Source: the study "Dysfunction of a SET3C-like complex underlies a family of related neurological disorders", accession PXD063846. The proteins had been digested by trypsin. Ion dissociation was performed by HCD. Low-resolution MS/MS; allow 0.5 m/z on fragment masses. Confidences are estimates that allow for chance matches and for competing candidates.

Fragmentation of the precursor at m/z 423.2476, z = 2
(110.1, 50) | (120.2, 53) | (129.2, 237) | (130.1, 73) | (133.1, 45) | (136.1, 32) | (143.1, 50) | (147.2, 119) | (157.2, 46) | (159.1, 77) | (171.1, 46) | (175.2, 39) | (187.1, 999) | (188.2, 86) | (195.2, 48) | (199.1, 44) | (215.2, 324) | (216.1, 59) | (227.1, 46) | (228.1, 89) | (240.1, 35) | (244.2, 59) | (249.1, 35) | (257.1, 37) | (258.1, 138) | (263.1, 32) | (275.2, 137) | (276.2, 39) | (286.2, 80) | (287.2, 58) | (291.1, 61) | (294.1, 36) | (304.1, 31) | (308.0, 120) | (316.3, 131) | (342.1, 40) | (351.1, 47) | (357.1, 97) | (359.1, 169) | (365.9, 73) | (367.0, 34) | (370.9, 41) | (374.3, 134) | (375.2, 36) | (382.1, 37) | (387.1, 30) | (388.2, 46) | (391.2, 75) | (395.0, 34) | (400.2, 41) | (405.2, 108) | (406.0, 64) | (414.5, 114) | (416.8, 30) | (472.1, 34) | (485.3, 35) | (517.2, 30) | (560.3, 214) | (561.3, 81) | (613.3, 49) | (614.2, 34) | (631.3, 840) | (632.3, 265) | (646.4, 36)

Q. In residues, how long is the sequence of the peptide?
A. It contains 7 residues.

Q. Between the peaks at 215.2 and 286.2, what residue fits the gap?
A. The gap comes to 71.0. The residue that fits is alanine (A), residue mass 71.0.

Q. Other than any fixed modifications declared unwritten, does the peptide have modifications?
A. No.

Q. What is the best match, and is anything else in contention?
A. DVAWVKK [99%]

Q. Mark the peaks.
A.
a2: 187.1
y5: 631.3
b2: 215.2
y5 M+1: 632.3
y1-18: 129.2
y4: 560.3
a3: 258.1
y2: 275.2
y3: 374.3
y5^2+: 316.3
y1: 147.2
precursor-18^2+: 414.5
y4 M+1: 561.3
b3: 286.2
imm. W: 159.1
y3 M+1: 375.2
b4: 472.1

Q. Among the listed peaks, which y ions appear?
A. y1, y2, y3, y4 and y5.

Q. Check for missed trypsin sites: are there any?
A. Missed cleavages: 1; C-terminal to K6.

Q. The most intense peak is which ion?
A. That's a2 at m/z 187.1, in other words the first 2 residues (DV), charge 1+, minus CO.

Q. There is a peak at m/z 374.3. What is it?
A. Ion: y3. m/z: 374.3. Corresponds to the last 3 residues (VKK), charge 1+.